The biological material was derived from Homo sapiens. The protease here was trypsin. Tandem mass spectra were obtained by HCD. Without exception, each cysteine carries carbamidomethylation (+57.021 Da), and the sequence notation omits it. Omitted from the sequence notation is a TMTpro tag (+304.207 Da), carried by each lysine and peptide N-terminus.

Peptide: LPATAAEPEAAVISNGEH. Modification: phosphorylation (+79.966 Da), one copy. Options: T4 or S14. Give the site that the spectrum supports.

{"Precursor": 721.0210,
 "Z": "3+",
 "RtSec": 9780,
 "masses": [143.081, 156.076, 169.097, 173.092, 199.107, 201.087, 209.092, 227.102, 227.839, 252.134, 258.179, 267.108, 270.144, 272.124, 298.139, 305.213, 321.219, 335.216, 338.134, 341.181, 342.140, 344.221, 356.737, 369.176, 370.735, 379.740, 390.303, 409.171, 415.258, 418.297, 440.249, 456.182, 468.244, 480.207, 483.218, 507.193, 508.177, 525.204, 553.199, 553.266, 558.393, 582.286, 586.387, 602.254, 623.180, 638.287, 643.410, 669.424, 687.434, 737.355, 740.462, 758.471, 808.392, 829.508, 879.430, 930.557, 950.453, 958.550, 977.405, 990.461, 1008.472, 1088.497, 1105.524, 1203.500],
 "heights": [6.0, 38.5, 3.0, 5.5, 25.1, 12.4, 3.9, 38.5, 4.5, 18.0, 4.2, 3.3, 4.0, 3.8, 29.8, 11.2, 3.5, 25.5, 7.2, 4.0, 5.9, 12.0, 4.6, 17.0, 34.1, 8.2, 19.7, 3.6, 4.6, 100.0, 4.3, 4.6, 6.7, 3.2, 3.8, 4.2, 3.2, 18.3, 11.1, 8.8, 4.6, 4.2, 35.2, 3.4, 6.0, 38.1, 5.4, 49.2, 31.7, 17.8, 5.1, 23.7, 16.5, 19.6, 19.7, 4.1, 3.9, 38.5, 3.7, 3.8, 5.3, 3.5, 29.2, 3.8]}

The ion evidence from b4 at 687.434, b5 at 758.471 and b7 at 958.550 matches a modified S14 and not a modification on T4. The modified site is S14, giving LPATAAEPEAAVIS(ph)NGEH.

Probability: 99%
What each peak is:
m/z 143.081: int AA
m/z 156.076: y1
m/z 169.097: int PA
m/z 173.092: int AT
m/z 199.107: int EP-CO
m/z 201.087: int AE
m/z 209.092: int EP-H2O
m/z 227.102: int EP
m/z 252.134: int PAT-H2O
m/z 267.108: y2-H2O
m/z 270.144: int PAT
m/z 272.124: int AAE
m/z 298.139: int AEP
m/z 305.213: cleaved tag
m/z 341.181: int PATA
m/z 342.140: y3
m/z 369.176: int AAEP
m/z 390.303: a1
m/z 418.297: b1
m/z 456.182: y4
m/z 468.244: int PEAAV
m/z 525.204: y5-H3PO4
m/z 553.266: y11-H3PO4^2
m/z 558.393: a3
m/z 586.387: b3
m/z 602.254: y11^2
m/z 623.180: y5
m/z 638.287: y6-H3PO4
m/z 669.424: b4-H2O
m/z 687.434: b4
m/z 737.355: y7-H3PO4
m/z 740.462: b5-H2O
m/z 758.471: b5
m/z 808.392: y8-H3PO4
m/z 829.508: b6
m/z 879.430: y9-H3PO4
m/z 930.557: a7
m/z 958.550: b7
m/z 977.405: y9
m/z 1008.472: y10-H3PO4
m/z 1105.524: y11-H3PO4
m/z 1203.500: y11